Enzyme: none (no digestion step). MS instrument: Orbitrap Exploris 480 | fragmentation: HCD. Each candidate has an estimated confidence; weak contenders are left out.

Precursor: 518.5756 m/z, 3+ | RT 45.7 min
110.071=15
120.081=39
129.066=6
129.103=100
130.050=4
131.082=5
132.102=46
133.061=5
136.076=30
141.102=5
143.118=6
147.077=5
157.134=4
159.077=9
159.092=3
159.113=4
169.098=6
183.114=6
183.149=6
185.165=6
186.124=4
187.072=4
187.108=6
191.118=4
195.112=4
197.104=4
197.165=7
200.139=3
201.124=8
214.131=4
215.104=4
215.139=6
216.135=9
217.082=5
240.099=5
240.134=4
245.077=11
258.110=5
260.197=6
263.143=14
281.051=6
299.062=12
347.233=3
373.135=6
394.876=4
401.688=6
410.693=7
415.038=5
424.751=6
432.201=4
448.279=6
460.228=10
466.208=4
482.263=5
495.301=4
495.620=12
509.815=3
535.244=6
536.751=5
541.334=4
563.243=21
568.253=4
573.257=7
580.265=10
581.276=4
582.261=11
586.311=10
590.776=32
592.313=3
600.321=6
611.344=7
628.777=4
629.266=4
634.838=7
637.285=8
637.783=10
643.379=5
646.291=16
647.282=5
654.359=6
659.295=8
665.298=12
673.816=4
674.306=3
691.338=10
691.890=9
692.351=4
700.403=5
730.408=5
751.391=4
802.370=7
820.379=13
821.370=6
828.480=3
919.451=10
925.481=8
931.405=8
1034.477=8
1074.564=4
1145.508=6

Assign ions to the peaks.
132.102 = y_1 | 263.143 = y_2 | 214.131 = b_2 | 432.201 = b_4 | 563.243 = b_5 | 691.338 = b_6 | 820.379 = b_7 | 410.693 = b_7 2+ | 919.451 = b_8 | 460.228 = b_8 2+ | 1034.477 = b_9 | 582.261 = b_10 2+ | 646.291 = b_11 2+ | 197.104 = b_2-NH3 | 674.306 = b_6-NH3 | 802.370 = b_7-H2O | 401.688 = b_7-H2O 2+ | 1145.508 = b_10-H2O | 573.257 = b_10-H2O 2+ | 637.285 = b_11-H2O 2+ | 637.783 = b_11-NH3 2+ | 535.244 = a_5 | 373.135 = internal DEQ

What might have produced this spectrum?
GRMSMKEVDEQML (0.99)

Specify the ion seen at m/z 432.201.
For m/z 432.201, the assignment is b_4: the first 4 residues (GRMS), charge 1+.

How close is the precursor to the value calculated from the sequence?
The error is +0.1 ppm relative to the theoretical m/z of 518.5755.

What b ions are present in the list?
b2, b4, b5, b6, b7, b8, b9, b10 and b11.

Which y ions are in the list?
y1 and y2.